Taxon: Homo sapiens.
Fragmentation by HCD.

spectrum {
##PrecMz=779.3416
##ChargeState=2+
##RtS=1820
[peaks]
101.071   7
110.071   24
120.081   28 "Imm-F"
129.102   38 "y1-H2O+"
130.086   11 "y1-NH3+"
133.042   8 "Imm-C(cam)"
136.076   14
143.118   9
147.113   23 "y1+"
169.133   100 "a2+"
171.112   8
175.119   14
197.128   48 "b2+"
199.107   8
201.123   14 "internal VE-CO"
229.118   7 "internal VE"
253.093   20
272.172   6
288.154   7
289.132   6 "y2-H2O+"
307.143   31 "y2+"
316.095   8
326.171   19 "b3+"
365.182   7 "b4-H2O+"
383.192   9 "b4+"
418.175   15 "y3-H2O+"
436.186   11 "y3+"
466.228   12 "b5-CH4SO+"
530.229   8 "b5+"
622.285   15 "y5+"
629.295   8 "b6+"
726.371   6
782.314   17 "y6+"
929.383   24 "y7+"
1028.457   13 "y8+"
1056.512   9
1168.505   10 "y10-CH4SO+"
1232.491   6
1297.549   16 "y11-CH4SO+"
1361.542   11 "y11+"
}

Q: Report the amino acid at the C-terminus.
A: Lysine (K).

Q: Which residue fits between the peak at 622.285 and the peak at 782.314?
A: Observed difference: 160.029. Matching residue: cysteine (C) with carbamidomethylation. Residue mass: 160.031.

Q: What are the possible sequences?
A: PVEGM(ox)VFC(cam)SVEC(cam)K
Conf.: confident, 99%
Lower-ranked matches: none close

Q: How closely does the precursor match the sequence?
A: The m/z should be 779.3409 in theory, so the error is +0.8 ppm.